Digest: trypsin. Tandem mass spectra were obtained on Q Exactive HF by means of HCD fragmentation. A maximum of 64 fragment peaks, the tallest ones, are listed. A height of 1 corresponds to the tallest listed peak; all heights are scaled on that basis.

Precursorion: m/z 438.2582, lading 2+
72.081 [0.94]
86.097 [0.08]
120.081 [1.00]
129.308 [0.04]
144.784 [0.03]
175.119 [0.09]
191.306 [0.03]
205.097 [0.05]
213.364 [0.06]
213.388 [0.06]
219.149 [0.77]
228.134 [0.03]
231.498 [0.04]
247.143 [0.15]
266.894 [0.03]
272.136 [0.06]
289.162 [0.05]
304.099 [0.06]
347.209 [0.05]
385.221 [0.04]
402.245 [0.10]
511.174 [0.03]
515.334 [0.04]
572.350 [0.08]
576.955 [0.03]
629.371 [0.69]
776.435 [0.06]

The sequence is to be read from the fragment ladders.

The precursor, m/z 438.2582 with charge state 2+, has neutral mass 874.502 Da.

y series read C-terminus first; origin at water plus a proton (19.018):
y1 175.119: +156.101 = R
y2 289.162: +114.043 = N
y3 402.245: +113.083 = L/I
y4 515.334: +113.089 = L/I
y5 572.350: +57.016 = G
y6 629.371: +57.021 = G
y7 776.435: +147.064 = F
Step from the last y ion to MH+: 99.07 = V

The peptide VFGGILNR is the match, with a theoretical mass of 874.502 Da. Telling L from I takes more than these masses.

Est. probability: 99%
Fragment matches:
72.081 → imm. V
86.097 → imm. L/I
120.081 → imm. F
175.119 → y1
205.097 → int(FG)
219.149 → a2
228.134 → int(LN)
247.143 → b2
272.136 → y2-NH3
289.162 → y2
385.221 → y3-NH3
402.245 → y3
515.334 → y4
572.350 → y5
629.371 → y6
776.435 → y7